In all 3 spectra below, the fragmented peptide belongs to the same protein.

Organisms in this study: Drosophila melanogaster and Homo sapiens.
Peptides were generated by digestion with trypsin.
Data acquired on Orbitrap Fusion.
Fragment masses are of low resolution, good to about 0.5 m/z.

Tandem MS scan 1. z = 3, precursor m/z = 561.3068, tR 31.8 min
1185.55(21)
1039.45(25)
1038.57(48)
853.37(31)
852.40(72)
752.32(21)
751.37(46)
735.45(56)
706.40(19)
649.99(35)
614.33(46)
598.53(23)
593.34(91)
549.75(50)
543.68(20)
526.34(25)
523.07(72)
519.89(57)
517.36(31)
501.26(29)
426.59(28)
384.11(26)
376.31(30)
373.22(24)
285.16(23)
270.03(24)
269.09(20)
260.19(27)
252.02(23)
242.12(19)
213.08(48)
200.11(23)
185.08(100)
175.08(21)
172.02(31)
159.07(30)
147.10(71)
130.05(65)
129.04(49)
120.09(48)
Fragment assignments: 147.10 y1 +K; 260.19 y2 +L; 373.22 y3 +L; 501.26 y4 +Q; 614.33 y5 +L; 751.37 y6 +H; 376.31 y6^2+; 852.40 y7 +T; 426.59 y7^2+; 285.16 y7^3+; 1038.57 y8 +W; 519.89 y8^2+; 1185.55 y9 +F; 593.34 y9^2+; 649.99 y10^2+ +I; 735.45 y12^2+ +GN; 523.07 y13^3+ +P; 213.08 b2 +DP; 270.03 b3 +G; 384.11 b4 +N; 129.04 y1-18; 252.02 b3-18; 185.08 a2; 242.12 a3 or y2-18; 120.09 imm F; 159.07 imm W; 752.32 y6 isotope; 853.37 y7 isotope; 1039.45 y8 isotope
Putative peptide: DPGNIFWTHLQLLK [0.99]

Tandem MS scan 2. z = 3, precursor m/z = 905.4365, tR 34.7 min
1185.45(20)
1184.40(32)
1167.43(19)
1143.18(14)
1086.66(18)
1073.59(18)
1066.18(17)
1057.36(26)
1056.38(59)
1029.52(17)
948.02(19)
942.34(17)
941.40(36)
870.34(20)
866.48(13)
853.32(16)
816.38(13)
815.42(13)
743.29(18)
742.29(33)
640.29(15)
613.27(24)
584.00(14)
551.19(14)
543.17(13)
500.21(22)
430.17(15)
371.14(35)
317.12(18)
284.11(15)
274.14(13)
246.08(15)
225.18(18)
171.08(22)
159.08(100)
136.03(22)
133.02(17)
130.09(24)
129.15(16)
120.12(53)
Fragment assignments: 284.11 y2 +HK; 371.14 y3 +S; 500.21 y4 +E; 613.27 y5 +L; 742.29 y6 +E; 870.34 y7 +Q; 941.40 y8 +A; 1056.38 y9 +D; 1184.40 y10 +Q; 816.38 y13^2+ +FWL; 866.48 y14^2+ +T; 948.02 y15^2+ +Y; 1029.52 y16^2+ +Y; 1086.66 y17^2+ +N; 1143.18 y18^2+ +L; 171.08 b2 +IG; 430.17 b4 +VC[+57.0215]; 543.17 b5 +L; 130.09 y1-17; 853.32 y7-17; 1167.43 y10-17; 640.29 b6-17 or y11-18^2+; 120.12 imm F; 136.03 imm Y; 159.08 imm W; 743.29 y6 isotope; 942.34 y8 isotope; 1057.36 y9 isotope; 1185.45 y10 isotope
Putative peptide: IGVC[+57.0215]LNYYTFWLQDAQELESHK [0.99]

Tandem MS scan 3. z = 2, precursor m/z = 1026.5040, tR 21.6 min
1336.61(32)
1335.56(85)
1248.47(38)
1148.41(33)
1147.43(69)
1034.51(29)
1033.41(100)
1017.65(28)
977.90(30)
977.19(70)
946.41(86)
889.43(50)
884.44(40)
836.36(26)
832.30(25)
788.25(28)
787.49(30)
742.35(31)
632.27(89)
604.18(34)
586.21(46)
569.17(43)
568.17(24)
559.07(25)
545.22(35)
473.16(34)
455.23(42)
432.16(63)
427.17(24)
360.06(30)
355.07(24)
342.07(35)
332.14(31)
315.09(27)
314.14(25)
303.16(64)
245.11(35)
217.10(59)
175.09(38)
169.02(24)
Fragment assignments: 175.09 y1 +R; 303.16 y2 +Q; 432.16 y3 +E; 545.22 y4 +L; 632.27 y5 +S; 832.30 y7 +SL; 889.43 y8 +G; 946.41 y9 +G; 1033.41 y10 +S; 1147.43 y11 +N; 1248.47 y12 +T; 1335.56 y13 +S; 245.11 b2 +IM; 332.14 b3 +S; 604.18 b6 +ANS; 314.14 b3-18; 315.09 b3-17; 586.21 b6-18; 217.10 a2; 1017.65 p-18^2+; 1034.51 y10 isotope; 1148.41 y11 isotope; 1336.61 y13 isotope
Putative peptide: IMSANSISTNSGGSLSLEQR [0.99]

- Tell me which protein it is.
  DNA-binding protein Ets97D (Ets97D, Q04688, Drosophila melanogaster).

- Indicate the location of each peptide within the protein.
  IGVCLNYYTFWLQDAQELESHK (67-88), DPGNIFWTHLQLLK (253-266), IMSANSISTNSGGSLSLEQR (289-308).

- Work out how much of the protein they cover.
  Residues covered: 56; residues in the protein: 464; coverage: 12%.